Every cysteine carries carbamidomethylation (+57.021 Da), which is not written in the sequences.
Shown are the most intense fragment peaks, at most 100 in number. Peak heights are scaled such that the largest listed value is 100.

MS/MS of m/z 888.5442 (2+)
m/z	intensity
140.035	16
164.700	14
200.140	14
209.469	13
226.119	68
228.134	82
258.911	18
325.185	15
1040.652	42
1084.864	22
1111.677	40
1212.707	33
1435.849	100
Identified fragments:
1040.652: y10
1111.677: y11
1435.849: y14
228.134: b2
200.140: a2
226.119: int(PQ)
325.185: int(NIP)
Proposed sequence: INIPQVAGEIVAGLLLR (fairly confident, 90%)
PTMs: none
Mass error: +3.9 ppm
Explained intensity: 76%
Measured neutral mass: 1775.074 Da
Stretches of unproven order: I1-N2, P4-V6, G8-R17

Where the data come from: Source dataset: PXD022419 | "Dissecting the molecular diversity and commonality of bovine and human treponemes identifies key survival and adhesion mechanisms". Conditions of this sample: material: cell pellet. Digestion enzyme: trypsin. Mass spectrometer used: Q Exactive.